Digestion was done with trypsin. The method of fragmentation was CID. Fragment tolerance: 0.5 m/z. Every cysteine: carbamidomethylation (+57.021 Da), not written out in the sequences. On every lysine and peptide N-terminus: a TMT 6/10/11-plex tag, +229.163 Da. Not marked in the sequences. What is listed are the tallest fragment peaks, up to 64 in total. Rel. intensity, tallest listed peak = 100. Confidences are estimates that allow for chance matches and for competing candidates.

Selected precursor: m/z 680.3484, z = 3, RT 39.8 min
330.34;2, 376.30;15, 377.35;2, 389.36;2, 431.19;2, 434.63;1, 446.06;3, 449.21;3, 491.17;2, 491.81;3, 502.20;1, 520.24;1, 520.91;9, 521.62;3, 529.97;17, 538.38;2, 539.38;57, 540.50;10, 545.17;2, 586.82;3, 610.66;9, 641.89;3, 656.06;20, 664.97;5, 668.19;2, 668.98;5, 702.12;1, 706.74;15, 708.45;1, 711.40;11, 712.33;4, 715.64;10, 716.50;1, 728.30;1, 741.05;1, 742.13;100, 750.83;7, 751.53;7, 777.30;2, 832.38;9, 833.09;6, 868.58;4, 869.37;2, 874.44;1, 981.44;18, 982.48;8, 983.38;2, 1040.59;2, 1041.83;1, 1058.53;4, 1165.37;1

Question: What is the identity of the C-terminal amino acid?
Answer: Lysine, symbol K.

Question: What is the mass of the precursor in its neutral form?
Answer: Subtract 1.00728 from the m/z and multiply the result by 3: 2038.023 Da.

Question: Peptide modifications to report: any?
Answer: No modifications to list.

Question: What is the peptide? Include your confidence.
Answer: {"NSNYCLPSYTAYK": 0.99}

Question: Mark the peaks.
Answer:
y1: 376.30
y2: 539.38
y4: 711.40
y7: 1058.53
y7++: 529.97
y8++: 586.82
b2: 431.19
b6: 981.44
b6++: 491.17
b9++: 664.97
b10++: 715.64
b11++: 750.83
b12++: 832.38
y7-H2O++: 520.91
b9-H2O++: 656.06
b11-H2O++: 742.13
y1 isotope: 377.35
y2 isotope: 540.50
y4 isotope: 712.33
b6 isotope: 982.48

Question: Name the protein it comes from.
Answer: Ubiquitin carboxyl-terminal hydrolase 15 (USP15, Q9Y4E8, Homo sapiens), residues 260 to 272 (other genes whose proteins hold it: 1).

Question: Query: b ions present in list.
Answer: b2, b6, b9, b10, b11 and b12.

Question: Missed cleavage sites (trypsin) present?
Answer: Zero missed sites.

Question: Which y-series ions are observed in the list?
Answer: y1, y2, y4, y7 and y8.